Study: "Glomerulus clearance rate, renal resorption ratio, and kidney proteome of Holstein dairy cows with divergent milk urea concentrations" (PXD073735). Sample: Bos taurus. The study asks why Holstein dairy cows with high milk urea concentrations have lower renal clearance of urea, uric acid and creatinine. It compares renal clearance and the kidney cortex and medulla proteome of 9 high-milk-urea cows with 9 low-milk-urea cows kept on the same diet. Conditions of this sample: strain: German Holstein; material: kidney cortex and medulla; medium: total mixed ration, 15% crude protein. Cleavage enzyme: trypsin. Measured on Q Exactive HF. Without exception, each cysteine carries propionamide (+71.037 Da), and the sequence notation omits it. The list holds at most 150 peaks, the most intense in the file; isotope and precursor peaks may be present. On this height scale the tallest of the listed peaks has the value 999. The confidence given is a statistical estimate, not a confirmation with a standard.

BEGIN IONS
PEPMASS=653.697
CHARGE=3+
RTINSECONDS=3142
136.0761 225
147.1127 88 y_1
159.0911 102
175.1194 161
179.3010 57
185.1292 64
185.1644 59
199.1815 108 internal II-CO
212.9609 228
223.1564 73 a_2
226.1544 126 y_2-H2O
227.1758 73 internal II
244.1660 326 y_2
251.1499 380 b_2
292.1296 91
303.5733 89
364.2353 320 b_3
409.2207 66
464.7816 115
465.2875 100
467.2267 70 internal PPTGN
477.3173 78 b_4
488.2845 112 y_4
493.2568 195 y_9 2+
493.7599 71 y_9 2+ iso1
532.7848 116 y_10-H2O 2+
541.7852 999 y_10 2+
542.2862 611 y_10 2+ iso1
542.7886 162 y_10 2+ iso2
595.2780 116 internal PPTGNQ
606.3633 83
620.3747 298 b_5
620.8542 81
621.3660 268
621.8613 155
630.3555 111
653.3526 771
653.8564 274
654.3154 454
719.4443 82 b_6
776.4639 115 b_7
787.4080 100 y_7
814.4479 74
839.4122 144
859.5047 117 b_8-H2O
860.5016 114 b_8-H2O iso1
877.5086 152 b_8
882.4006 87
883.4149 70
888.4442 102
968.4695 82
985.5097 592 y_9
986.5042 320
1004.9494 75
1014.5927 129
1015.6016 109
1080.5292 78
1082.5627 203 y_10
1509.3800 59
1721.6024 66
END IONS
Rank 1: LHIIE[Methyl]VGTPPTGNQPFPK, highly likely
Chemical formula: C91H143N23O25; Backbone bonds with an ion: 12 of 17; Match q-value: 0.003; Protein match: Clathrin heavy chain 1 (CLTC, P49951); Protein's organism: Bos taurus